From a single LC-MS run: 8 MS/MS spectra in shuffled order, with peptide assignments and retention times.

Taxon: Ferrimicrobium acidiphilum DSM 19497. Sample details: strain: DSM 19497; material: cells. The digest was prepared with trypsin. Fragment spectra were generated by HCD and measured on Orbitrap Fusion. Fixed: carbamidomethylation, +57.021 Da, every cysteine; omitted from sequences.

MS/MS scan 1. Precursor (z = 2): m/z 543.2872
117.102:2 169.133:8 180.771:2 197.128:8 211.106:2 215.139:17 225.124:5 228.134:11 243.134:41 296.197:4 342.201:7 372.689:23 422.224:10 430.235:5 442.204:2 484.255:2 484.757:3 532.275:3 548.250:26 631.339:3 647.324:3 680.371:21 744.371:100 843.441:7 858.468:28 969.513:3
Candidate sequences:
- ELVPVPM[+15.9949]Q[+0.9840]R	very likely
Peak identities: 169.13 = int(VP-CO), 197.13 = int(VP), 215.14 = a2, 225.12 = b2-H2O, 243.13 = b2, 296.20 = int(VPV), 342.20 = b3, 372.69 = y6(2+), 422.22 = y7(2+), 484.26 = y4-CH4SO, 548.25 = y4, 647.32 = y5, 680.37 = y6-CH4SO, 744.37 = y6, 843.44 = y7
RT (min): 27.6

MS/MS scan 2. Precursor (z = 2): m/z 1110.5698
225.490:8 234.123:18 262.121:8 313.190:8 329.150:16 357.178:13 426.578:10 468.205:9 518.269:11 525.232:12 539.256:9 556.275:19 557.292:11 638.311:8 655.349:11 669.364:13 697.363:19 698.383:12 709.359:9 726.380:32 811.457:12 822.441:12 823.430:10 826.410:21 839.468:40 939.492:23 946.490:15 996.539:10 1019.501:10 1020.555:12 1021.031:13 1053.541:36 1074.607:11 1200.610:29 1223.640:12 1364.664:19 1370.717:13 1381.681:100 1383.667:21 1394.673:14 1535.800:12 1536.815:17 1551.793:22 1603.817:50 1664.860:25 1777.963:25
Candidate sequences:
- AIQQDLGIPISHYVELNFY	near certain
Peak identities: 234.12 = int(NF-CO), 262.12 = int(NF), 313.19 = b3, 329.15 = y2, 357.18 = int(QDL), 539.26 = b5-NH3, 556.28 = b5, 669.36 = b6, 698.38 = a7, 709.36 = b7-NH3, 726.38 = b7, 822.44 = b8-NH3, 839.47 = b8, 946.49 = b17(2+), 1364.66 = y11-NH3, 1381.68 = y11, 1535.80 = b14, 1536.82 = b14 13C, 1551.79 = y13, 1664.86 = b15, 1777.96 = b16
RT (min): 50.0

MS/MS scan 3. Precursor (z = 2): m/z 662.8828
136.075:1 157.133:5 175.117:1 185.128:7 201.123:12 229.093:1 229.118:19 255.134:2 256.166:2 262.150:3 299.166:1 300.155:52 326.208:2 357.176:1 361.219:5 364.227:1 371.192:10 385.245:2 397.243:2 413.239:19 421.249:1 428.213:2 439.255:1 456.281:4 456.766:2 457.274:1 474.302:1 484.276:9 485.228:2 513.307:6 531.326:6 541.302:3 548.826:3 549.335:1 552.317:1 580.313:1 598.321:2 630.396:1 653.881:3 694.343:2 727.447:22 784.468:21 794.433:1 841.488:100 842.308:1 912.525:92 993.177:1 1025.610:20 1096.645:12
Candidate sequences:
- DIALAGGPVGIVSR	near certain
Peak identities: 157.13 = int(IA-CO), 175.12 = y1, 185.13 = int(IA), 201.12 = a2, 229.12 = b2, 256.17 = int(ALA), 262.15 = y2, 300.16 = b3, 361.22 = y3, 364.23 = y7(2+), 385.25 = a4, 413.24 = b4, 421.25 = y9(2+), 456.28 = a5, 456.77 = y10(2+), 457.27 = y4-NH3, 474.30 = y4, 484.28 = b5, 513.31 = y11(2+), 531.33 = y5, 541.30 = b6, 548.83 = y12(2+), 580.31 = b7-H2O, 598.32 = b7, 630.40 = y6, 653.88 = precursor-H2O(2+), 727.45 = y7, 784.47 = y8, 794.43 = b9, 841.49 = y9, 912.53 = y10, 1025.61 = y11, 1096.65 = y12
RT (min): 34.2

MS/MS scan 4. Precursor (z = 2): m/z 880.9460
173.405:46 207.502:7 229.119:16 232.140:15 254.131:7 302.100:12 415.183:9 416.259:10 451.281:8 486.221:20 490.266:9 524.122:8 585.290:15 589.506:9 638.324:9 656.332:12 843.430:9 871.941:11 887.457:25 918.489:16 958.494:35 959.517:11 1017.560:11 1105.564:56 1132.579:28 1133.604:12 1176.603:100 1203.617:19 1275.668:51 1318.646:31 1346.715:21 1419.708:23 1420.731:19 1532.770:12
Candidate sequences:
- DGELAVAFANDEIAIGR	near certain
Peak identities: 232.14 = y2, 302.10 = b3, 415.18 = b4, 416.26 = y4, 486.22 = b5, 585.29 = b6, 638.32 = b7-H2O, 656.33 = b7, 871.94 = precursor-H2O(2+), 887.46 = y8, 958.49 = y9, 1105.56 = y10, 1176.60 = y11, 1275.67 = y12, 1346.72 = y13
RT (min): 40.8

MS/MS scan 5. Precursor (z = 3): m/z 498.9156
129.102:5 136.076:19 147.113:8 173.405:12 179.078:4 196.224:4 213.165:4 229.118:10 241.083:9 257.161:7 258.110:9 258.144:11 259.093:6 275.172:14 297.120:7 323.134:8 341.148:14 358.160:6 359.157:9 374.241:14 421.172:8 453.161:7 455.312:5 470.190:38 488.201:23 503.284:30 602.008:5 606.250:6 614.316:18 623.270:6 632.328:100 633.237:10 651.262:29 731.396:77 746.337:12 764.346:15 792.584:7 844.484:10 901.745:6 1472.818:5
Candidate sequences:
- ETQQ[+0.9840]YLVEEVQK	near certain
Peak identities: 129.10 = y1-H2O, 136.08 = Imm-Y, 147.11 = y1, 229.12 = int(VE), 241.08 = int(EE-H2O), 257.16 = y2-H2O, 258.11 = int(QQ[+0.9840]), 258.14 = y2-NH3, 259.09 = int(EE), 275.17 = y2, 341.15 = b3-H2O, 358.16 = int(VEE), 359.16 = b3, 374.24 = y3, 421.17 = int(QQ[+0.9840]Y), 470.19 = b4-H2O, 488.20 = b4, 503.28 = y4, 614.32 = y5-H2O, 623.27 = a5, 632.33 = y5, 651.26 = b5, 731.40 = y6, 746.34 = b6-H2O, 764.35 = b6, 844.48 = y7
RT (min): 31.3

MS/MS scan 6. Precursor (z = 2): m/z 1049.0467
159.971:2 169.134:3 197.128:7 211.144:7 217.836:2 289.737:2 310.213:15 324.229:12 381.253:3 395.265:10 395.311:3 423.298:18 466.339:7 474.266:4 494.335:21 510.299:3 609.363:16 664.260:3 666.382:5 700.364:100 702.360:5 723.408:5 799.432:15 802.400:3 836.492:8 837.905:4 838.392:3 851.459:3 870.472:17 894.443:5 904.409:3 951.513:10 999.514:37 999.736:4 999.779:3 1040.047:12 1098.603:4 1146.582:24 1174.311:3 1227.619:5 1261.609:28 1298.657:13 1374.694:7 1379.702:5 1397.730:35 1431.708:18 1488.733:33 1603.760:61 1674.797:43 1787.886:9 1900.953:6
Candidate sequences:
- VPLLAN[+0.9840]GGLDFEAVPEEVAR	near certain
Peak identities: 169.13 = a2, 197.13 = b2, 211.14 = int(PL), 310.21 = b3, 324.23 = int(PLL), 395.27 = int(PLLA), 423.30 = b4, 466.34 = a5, 474.27 = y4, 494.34 = b5, 609.36 = b6, 666.38 = b7, 700.36 = y6, 723.41 = b8, 799.43 = y7, 836.49 = b9, 837.91 = y16(2+), 870.47 = y8, 894.44 = y17(2+), 951.51 = b10, 999.51 = y9, 1040.05 = precursor-H2O(2+), 1146.58 = y10, 1227.62 = b12, 1261.61 = y11, 1298.66 = b13, 1374.69 = y12, 1397.73 = b14, 1431.71 = y13, 1488.73 = y14, 1603.76 = y15, 1674.80 = y16, 1787.89 = y17, 1900.95 = y18
RT (min): 42.0

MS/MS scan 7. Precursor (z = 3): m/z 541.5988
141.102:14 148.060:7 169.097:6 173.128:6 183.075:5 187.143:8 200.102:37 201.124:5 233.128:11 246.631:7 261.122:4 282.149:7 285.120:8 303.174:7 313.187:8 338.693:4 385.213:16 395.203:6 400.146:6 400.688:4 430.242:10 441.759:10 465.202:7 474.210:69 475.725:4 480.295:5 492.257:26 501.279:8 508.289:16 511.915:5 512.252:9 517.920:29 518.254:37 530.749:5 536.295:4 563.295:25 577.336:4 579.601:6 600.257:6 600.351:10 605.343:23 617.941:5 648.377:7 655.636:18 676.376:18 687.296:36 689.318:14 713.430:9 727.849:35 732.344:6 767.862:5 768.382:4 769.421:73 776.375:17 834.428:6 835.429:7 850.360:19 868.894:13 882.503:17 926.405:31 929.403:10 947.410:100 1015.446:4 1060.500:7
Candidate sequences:
- APGTVHIPYSSLDHE	near certain
Peak identities: 141.10 = a2, 148.06 = y1, 169.10 = b2, 173.13 = int(TV-CO), 201.12 = int(TV), 233.13 = int(PY-CO), 261.12 = int(PY), 282.15 = b6(2+), 285.12 = y2, 338.69 = b7(2+), 395.20 = int(GTVH), 400.15 = y3, 465.20 = y8-H2O(2+), 474.21 = y8(2+), 492.26 = int(PGTVH), 517.92 = y14(3+), 518.25 = y14(3+) 13C, 530.75 = y9(2+), 563.30 = b6, 600.26 = y5, 605.34 = int(PGTVHI), 676.38 = b7, 687.30 = y6, 727.85 = y13(2+), 776.38 = y14(2+), 850.36 = y7, 929.40 = y8-H2O, 947.41 = y8, 1060.50 = y9
RT (min): 28.1

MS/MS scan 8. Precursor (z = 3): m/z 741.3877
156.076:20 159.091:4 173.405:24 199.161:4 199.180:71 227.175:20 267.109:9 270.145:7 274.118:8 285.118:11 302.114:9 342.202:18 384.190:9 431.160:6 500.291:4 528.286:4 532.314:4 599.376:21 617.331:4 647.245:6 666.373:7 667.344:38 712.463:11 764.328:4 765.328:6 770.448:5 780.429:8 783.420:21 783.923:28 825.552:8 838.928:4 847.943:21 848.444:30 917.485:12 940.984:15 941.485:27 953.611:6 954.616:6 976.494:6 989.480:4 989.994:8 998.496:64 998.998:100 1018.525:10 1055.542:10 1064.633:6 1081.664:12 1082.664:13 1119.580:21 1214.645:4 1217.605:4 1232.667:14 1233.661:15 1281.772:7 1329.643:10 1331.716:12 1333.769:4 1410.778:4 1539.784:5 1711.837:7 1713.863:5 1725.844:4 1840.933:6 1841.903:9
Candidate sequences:
- LIDWESFVLTTHLPSVVEH	near certain
Peak identities: 156.08 = y1, 159.09 = Imm-W, 199.18 = a2, 227.18 = b2, 267.11 = y2-H2O, 274.12 = int(DW-CO), 285.12 = y2, 302.11 = int(DW), 342.20 = b3, 384.19 = y3, 431.16 = int(DWE), 500.29 = a4, 528.29 = b4, 666.37 = y12(2+), 667.34 = y6, 780.43 = y7, 783.42 = y14(2+), 783.92 = y14(2+) 13C, 838.93 = y15-H2O(2+), 847.94 = y15(2+), 848.44 = y15(2+) 13C, 917.49 = y8, 940.98 = y16(2+), 941.49 = y16(2+) 13C, 989.48 = y17-H2O(2+), 998.50 = y17(2+), 999.00 = y17(2+) 13C, 1018.53 = y9, 1119.58 = y10, 1214.65 = y11-H2O, 1232.67 = y11, 1233.66 = y11 13C, 1331.72 = y12
RT (min): 47.0